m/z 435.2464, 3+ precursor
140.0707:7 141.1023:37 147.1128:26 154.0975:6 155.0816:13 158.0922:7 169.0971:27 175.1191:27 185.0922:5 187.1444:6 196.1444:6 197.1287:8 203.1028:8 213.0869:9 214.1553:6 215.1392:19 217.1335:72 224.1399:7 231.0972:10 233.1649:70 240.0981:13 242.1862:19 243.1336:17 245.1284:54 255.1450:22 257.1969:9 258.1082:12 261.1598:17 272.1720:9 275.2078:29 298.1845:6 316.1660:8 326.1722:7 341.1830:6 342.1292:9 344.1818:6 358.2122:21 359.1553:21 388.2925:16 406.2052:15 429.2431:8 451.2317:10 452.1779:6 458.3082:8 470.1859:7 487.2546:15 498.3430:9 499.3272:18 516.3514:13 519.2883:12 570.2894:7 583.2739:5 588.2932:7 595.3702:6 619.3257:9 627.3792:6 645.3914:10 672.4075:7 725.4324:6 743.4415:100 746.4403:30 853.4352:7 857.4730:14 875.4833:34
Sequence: APFLETEQLKK (confidence 99%)
Modified residues: none | Chemical formula: C60H98N14O18 | Theoretical neutral mass: 1302.7184 Da | Matched intensity: 34% | Source protein: CD166 antigen (ALCAM, A0A9L0TGI1) | Species: Equus caballus | Order not fixed by the main ion series: A1-P2
Fragment assignments:
a_2: 141.1023
y_7: 875.4833
y_6: 746.4403
y_2: 275.2078
b_2: 169.0971
y_1: 147.1128
PFL internal: 358.2122
TEQ internal: 359.1553
y_4-NH3: 499.3272
y_3: 388.2925
PFLE internal: 487.2546
y_7-H2O: 857.4730
y_4: 516.3514
y_5: 645.3914
y_2-H2O: 257.1969
y_4-H2O: 498.3430
b_3: 316.1660
LET-H2O internal: 326.1722
LET internal: 344.1818
y_5-H2O: 627.3792

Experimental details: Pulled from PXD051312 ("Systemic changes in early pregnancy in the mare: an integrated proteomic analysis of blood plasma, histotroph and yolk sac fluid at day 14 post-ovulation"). The sample originates from Equus caballus. The enzyme used for digestion was trypsin. Fragmentation was done with HCD.